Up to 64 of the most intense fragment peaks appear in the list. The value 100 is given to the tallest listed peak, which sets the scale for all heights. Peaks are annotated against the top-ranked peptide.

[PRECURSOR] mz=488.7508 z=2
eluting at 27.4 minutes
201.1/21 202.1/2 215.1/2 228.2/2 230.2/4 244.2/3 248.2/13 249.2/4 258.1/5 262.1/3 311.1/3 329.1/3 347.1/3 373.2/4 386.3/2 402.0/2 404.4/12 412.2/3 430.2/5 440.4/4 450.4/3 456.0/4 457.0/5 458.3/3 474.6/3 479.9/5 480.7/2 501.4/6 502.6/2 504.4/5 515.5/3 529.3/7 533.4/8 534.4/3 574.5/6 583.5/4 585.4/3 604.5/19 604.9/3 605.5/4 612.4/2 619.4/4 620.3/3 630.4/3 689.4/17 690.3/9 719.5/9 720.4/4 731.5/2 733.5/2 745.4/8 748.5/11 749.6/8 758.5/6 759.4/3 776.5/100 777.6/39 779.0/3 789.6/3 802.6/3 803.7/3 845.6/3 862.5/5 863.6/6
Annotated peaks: 248.2 [y2+ +TK] | 404.4 [y4+ +GV] | 533.4 [y5+ +E] | 604.5 [y6+ +A] | 719.5 [y7+ +D] | 776.5 [y8+ +G] | 201.1 [b2+ +SL] | 373.2 [b4+ +GD] | 630.4 [b7+ +AEG] | 515.5 [y5-H2O+] | 758.5 [y8-H2O+] | 612.4 [b7-H2O+] | 534.4 [y5+ isotope] | 720.4 [y7+ isotope] | 777.6 [y8+ isotope]
Putative IDs:
1. SLGDAEGVTK	near certain
Molecular formula: C40H69N11O17
Theoretical neutral mass: 975.4873 Da
Matched intensity: 54%
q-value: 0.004
Observed mass: 975.487 Da
Peptide ends: one end was not made by the enzyme
Stretches of unproven order: S1-L2, T9-K10

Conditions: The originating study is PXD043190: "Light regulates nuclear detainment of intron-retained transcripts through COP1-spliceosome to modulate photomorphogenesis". Sample: Arabidopsis thaliana. The sample: genotype: DCS4 overexpression (Flag tag); treatment: immunoprecipitation bait DCS4 (Flag tag). Digestion protease: trypsin. Precursors were fragmented using HCD; instrument: Orbitrap Fusion. The fragment scans are low resolution (about ±0.5 m/z).